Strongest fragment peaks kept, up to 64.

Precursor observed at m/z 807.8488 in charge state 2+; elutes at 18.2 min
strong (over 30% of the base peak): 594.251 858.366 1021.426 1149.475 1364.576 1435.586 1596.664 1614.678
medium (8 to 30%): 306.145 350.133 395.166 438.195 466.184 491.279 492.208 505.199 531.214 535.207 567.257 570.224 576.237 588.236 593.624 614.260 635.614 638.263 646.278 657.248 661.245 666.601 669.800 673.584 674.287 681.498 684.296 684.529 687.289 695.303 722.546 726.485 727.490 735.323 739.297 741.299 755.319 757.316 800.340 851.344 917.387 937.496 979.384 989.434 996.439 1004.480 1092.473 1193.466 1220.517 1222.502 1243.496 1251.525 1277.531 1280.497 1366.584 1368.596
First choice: SYSGAGAYGNVHSNSGS
Chance of being right: 0.90
Share of listed intensity explained: 54% | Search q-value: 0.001 | Protein match: Fibroin 2A (A0A8K1SRZ6) | Position in protein: 282-298 | Precursor neutral mass: 1613.683 Da | Termini: one end was not made by the enzyme
Fragment ions: 588.236 y6; 858.366 y9; 1021.426 y10; 1092.473 y11; 1149.475 y12; 1220.517 y13; 1277.531 y14; 1364.576 y15; 466.184 b5; 594.251 b7; 757.316 b8; 1251.525 b13; 755.319 b16++; 570.224 y6-H2O; 505.199 b6-H2O; 576.237 b7-H2O; 739.297 b8-H2O; 674.287 b14-H2O++; 1435.586 b15-NH3; 438.195 a5; 1614.678 parent

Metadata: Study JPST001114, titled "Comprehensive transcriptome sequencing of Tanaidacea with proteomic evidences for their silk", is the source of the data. Organism of origin: Zeuxo ezoensis. The proteins were cleaved with trypsin. Acquired on timsTOF Pro.